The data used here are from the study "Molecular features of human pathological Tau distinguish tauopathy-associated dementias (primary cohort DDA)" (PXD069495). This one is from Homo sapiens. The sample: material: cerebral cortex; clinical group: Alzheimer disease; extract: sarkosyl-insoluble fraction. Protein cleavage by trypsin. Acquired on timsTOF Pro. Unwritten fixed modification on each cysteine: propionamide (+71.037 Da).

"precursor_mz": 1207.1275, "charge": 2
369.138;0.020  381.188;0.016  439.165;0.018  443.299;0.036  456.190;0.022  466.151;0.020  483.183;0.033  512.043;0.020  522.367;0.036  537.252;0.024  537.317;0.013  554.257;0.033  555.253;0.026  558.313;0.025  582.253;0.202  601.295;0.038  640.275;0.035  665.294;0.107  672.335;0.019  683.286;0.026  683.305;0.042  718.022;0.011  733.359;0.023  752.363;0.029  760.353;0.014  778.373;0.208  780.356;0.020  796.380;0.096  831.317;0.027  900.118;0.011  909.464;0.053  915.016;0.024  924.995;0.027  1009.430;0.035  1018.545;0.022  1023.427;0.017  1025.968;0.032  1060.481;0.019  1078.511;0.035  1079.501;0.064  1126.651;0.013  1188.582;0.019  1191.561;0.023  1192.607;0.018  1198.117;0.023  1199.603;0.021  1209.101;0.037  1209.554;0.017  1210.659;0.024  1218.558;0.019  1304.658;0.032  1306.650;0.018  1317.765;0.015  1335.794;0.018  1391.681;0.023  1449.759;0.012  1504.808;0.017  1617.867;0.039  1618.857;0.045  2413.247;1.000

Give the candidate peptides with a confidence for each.
[Gln->pyro-Glu]-QQENVTLLLSLLEEFDFHVR (99%)

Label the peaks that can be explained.
mz,ion
2413.247,precursor
778.373,b7-H2O
582.253,b5
665.294,b6-H2O
796.380,b7
909.464,b8
1618.857,y13 iso1
683.305,b6
1617.867,y13
1078.511,y8
554.257,a5
483.183,b4
1304.658,y10
558.313,y4
1198.117,precursor-H2O++
1391.681,y11
1191.561,y9
466.151,b4-NH3
369.138,b3
1060.481,y8-H2O
1504.808,y12
1317.765,b12-H2O

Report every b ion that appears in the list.
b3, b4, b5, b6, b7 and b8.

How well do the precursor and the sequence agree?
A theoretical m/z of 1207.1235 puts the error at +3.3 ppm.